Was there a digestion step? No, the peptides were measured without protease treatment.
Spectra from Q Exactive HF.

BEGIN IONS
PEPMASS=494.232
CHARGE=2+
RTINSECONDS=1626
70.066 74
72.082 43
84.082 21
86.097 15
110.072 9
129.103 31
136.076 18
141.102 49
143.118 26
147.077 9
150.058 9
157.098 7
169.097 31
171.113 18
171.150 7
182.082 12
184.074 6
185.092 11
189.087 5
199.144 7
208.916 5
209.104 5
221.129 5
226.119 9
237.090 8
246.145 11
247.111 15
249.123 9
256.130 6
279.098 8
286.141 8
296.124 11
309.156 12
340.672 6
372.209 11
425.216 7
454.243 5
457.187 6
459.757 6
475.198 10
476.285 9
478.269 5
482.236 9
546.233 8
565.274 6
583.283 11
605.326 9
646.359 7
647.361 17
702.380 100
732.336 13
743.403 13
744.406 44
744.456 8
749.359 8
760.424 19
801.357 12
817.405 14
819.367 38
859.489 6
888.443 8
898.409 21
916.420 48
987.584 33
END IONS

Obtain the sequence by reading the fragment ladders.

The precursor appears at m/z 494.232 with charge 2+; its neutral mass is 986.449 Da.

Start at 19.018 (water plus a proton) and follow the y series from the C-terminus:
y1 150.058: +131.040 = M
y2 237.090: +87.032 = S
y4 475.198: +238.108 = a gap that could be H + T
y5 546.233: +71.035 = A
y7 732.336: +186.103 = a gap that could be S + V
y8 819.367: +87.031 = S
y9 916.420: +97.053 = P
Between the last y ion and the whole peptide (MH+): 71.04 = A

The b ladder begins at 1.007 (a proton) and is read from the N-terminus:
b2 169.097: +168.090 = a gap that could be A + P
b3 256.130: +87.033 = S

Sequence with mass gaps: APS<gap 186.103>A<gap 238.108>SM.

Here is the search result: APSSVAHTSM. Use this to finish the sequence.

186.103 = SV (calculated 186.100)
238.108 = HT (calculated 238.107)
Total: 986.449 Da calculated, 986.449 Da from the precursor.

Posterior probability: 0.99
Fragment matches: 70.066: Imm-P, 141.102: a2, 916.420: y9, 72.082: Imm-V, 819.367: y8, 169.097: b2, 898.409: y9-H2O, 732.336: y7, 801.357: y8-H2O, 475.198: y4, 150.058: y1, 110.072: Imm-H, 546.233: y5, 237.090: y2, 457.187: y4-H2O, 256.130: b3